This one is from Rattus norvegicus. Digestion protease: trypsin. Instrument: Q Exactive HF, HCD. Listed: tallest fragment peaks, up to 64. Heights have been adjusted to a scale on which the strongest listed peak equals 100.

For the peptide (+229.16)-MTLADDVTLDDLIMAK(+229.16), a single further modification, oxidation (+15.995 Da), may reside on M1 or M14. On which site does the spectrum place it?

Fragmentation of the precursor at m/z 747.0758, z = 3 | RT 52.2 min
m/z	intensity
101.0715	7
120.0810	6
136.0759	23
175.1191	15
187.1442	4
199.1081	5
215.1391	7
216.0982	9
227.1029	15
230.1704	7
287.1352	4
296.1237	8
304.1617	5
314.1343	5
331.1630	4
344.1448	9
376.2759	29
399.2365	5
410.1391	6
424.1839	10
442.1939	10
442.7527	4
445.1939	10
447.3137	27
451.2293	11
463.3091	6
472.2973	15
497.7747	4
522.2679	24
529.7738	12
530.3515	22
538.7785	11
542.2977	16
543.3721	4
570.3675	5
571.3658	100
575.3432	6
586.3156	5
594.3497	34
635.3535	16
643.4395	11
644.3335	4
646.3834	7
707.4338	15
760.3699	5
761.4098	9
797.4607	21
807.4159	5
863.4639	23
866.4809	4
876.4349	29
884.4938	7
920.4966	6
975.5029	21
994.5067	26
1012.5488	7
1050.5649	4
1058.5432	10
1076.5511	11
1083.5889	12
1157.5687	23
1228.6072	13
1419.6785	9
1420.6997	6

Modified at M14: (+229.16)-MTLADDVTLDDLIM(+15.99)AK(+229.16). Judged by y3 at 594.3497, b6 at 876.4349 and b7 at 975.5029, the fit is to M14 and not to M1.

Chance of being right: 99%
Peaks accounted for:
ion	m/z
whole tag	230.1704
internal LDD	344.1448
y1	376.2759
internal TLDD	445.1939
y2	447.3137
y3-CH4SO	530.3515
b3	575.3432
y3	594.3497
y4-CH4SO	643.4395
b4	646.3834
y4	707.4338
b5	761.4098
b6	876.4349
b7	975.5029
y7	1050.5649
b8-H2O	1058.5432
b8	1076.5511
b11	1419.6785
Another precursor seems to contribute: (+229.16)-ELVPESQAYMDLLAFER/3 at m/z 747.39, with y1 175.1191, y2 304.1617, y3 451.2293, b2 472.2973, y4 522.2679, b3 571.3658, y5 635.3535, b5 797.4607, y7 863.4639, b6 884.4938, y8 994.5067, b7 1012.5488, b8 1083.5889, y9 1157.5687, y10 1228.6072